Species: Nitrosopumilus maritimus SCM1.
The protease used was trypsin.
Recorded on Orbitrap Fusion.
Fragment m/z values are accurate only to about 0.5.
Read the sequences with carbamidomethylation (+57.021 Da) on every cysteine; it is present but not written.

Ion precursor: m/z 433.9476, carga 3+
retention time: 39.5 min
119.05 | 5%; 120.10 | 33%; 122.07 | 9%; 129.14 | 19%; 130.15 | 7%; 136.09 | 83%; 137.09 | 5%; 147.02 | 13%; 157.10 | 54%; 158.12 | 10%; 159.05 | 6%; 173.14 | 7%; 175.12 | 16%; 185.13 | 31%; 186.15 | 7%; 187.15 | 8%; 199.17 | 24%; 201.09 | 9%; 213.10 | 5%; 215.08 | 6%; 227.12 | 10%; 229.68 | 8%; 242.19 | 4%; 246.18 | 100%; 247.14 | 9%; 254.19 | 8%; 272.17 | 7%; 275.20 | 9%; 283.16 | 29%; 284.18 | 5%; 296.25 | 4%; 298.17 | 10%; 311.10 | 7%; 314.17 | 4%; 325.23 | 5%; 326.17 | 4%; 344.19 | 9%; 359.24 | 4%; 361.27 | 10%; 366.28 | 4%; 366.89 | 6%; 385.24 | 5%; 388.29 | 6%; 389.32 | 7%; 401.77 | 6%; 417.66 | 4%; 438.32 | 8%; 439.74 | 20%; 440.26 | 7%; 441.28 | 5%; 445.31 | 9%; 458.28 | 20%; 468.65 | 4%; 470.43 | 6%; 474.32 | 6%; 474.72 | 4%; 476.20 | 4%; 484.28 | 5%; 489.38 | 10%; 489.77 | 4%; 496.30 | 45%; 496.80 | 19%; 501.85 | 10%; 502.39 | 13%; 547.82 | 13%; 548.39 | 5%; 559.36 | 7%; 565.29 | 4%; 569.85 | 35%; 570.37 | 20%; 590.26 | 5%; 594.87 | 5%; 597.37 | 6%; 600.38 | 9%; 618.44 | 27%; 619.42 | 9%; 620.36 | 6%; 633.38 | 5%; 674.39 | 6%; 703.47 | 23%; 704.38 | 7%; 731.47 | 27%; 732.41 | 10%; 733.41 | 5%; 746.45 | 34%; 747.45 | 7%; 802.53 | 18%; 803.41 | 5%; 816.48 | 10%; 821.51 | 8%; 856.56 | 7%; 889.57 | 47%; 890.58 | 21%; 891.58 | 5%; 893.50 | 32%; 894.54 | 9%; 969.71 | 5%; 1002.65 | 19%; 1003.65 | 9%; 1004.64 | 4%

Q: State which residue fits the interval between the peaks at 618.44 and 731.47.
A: The spacing comes out at 113.03. That corresponds to leucine or isoleucine (L/I), residue mass 113.08.

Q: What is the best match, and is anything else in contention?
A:
- LAILSAIETLKK | 99%

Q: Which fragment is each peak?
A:
* 129.14 = y1-H2O
* 147.02 = y1
* 157.10 = a2
* 185.13 = b2
* 275.20 = y2
* 298.17 = b3
* 366.28 = y6++
* 388.29 = y3
* 401.77 = y7++
* 445.31 = y8++
* 489.38 = y4
* 501.85 = y9++
* 600.38 = y5-H2O
* 618.44 = y5
* 619.42 = y5 isotope
* 731.47 = y6
* 732.41 = y6 isotope
* 802.53 = y7
* 803.41 = y7 isotope
* 889.57 = y8
* 890.58 = y8 isotope
* 1002.65 = y9
* 1003.65 = y9 isotope

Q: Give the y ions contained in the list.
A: y1, y2, y3, y4, y5, y6, y7, y8 and y9.

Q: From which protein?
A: L-aspartate dehydrogenase (nadX, A9A1F7), residues 251 to 262.